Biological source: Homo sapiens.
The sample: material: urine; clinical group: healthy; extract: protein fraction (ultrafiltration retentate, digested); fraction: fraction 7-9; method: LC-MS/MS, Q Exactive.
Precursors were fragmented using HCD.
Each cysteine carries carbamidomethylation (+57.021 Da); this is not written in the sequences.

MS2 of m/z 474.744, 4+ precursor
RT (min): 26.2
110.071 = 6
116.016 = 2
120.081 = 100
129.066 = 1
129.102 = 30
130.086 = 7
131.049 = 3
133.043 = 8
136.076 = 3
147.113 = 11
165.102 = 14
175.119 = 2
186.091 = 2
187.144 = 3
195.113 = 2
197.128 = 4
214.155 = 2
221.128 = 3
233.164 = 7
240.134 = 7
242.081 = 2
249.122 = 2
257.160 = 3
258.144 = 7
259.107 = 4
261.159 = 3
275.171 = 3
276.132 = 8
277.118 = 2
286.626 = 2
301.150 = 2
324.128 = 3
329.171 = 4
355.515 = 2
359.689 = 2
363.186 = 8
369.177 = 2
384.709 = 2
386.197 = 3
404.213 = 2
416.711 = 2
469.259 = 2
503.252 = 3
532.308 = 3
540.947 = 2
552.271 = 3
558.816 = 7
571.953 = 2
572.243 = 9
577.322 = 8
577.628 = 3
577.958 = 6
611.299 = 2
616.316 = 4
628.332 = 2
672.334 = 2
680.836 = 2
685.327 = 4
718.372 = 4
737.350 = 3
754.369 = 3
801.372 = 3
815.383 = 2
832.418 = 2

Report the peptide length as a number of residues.
Residue count: 16.

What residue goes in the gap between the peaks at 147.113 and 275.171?
The gap amounts to 128.058; the matching residue is glutamine (Q) at residue mass 128.059.

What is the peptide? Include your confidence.
FQLFEKGDVNGEKEQK
How sure: 0.99
Also possible: none in contention

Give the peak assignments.
147.113 y1
275.171 y2
404.213 y3
532.308 y4
718.372 y6
359.689 y6^2+
240.134 y6^3+
832.418 y7
416.711 y7^2+
552.271 y10^2+
616.316 y11^2+
680.836 y12^2+
754.369 y13^2+
503.252 y13^3+
540.947 y14^3+
276.132 b2
129.102 y1-18
130.086 y1-17
257.160 y2-18
258.144 y2-17
386.197 y3-18
815.383 y7-17
672.334 y12-17^2+
259.107 b2-17
233.164 int LF-28
249.122 int FE-28
261.159 int LF
277.118 int FE
301.150 int KGD
120.081 imm. F

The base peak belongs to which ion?
The m/z 120.081 peak is imm. F, meaning the immonium ion of phenylalanine.

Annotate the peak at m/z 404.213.
At m/z 404.213 the ion is y3, which denotes the last 3 residues (EQK), charge 1+.